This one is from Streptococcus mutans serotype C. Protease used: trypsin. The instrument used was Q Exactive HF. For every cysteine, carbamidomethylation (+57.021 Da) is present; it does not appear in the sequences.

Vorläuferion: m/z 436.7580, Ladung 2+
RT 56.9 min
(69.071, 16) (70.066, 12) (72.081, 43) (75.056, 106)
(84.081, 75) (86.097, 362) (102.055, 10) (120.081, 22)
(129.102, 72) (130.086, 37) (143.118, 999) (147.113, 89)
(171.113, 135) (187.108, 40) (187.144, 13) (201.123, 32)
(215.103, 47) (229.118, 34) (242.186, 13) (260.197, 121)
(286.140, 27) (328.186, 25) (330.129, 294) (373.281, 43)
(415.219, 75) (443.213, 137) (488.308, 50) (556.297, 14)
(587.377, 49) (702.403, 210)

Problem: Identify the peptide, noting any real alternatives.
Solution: GIDVDIIK
Certainty: firm
Could also be: none in contention

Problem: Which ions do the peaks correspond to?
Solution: Imm-V 72.081, Imm-K-NH3 84.081, Imm-L/I 86.097, y1-H2O 129.102, y1-NH3 130.086, a2 143.118, y1 147.113, b2 171.113, internal DV-CO 187.108, internal ID-CO 201.123, internal DV 215.103, internal ID 229.118, y2-H2O 242.186, y2 260.197, b3 286.140, internal IDV 328.186, internal DVD 330.129, y3 373.281, internal IDVD 443.213, y4 488.308, y5 587.377, y6 702.403

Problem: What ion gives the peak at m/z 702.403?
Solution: What appears at m/z 702.403 is y6, namely the last 6 residues (DVDIIK), charge 1+.

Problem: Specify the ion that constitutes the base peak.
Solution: What appears at m/z 143.118 is a2, namely the first 2 residues (GI), charge 1+, minus CO.

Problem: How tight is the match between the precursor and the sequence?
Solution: Taking 436.7580 as the calculated m/z, the error equals 0.0 ppm.

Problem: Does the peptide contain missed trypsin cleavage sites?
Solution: None present.